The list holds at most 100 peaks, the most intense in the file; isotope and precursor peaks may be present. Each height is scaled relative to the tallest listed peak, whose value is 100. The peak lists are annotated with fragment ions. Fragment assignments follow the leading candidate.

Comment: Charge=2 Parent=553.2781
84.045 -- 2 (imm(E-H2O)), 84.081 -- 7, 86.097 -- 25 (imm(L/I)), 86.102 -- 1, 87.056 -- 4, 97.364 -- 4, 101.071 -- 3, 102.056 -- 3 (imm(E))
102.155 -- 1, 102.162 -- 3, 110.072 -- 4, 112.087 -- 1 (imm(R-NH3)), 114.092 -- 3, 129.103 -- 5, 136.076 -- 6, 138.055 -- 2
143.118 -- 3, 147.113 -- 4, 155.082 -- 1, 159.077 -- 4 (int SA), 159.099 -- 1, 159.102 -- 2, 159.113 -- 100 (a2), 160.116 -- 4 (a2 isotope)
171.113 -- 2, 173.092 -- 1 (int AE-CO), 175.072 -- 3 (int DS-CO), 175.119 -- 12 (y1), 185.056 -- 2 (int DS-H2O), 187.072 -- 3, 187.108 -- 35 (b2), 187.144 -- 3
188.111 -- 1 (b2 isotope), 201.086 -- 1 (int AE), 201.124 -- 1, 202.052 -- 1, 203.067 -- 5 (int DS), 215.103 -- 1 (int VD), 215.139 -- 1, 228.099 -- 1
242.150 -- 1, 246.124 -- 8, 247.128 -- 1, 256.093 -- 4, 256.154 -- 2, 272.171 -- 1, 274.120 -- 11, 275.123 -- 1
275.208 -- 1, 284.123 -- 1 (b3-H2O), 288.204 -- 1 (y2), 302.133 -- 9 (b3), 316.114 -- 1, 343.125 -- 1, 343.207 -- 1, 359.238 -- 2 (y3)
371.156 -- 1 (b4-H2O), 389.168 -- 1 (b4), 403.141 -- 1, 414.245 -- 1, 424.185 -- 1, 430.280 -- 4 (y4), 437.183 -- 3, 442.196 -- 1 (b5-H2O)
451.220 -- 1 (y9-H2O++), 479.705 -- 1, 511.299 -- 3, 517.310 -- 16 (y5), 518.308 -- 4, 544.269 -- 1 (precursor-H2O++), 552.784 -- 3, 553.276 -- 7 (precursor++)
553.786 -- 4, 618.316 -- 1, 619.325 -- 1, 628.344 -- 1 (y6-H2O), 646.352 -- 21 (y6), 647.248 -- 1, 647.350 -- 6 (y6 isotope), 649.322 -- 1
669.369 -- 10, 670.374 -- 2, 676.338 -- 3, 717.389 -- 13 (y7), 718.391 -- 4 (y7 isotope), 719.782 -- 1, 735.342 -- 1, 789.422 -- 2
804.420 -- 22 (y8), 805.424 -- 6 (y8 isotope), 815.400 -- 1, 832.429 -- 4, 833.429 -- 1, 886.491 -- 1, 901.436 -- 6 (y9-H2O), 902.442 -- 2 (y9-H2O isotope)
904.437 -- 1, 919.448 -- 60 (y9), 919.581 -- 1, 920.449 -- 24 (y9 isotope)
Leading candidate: SVDSAESAALR, probability 0.99
Molecular formula: C44H76N14O19; Monoisotopic mass: 1104.5411 Da; Precursor error: +0.5 ppm; Share of listed intensity explained: 73%; Cleavages seen: 9 of 10; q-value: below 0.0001; Taxon: Paracoccus denitrificans; Observed mass: 1104.542 Da; Residues the ladder does not order: S1-V2

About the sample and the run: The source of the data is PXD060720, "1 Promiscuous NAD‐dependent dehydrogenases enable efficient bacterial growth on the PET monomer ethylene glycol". The sample comes from Paracoccus denitrificans SD1. Experimental condition: material: cells. The enzyme used for digestion was trypsin. Run on Orbitrap Exploris 480, fragmented with HCD.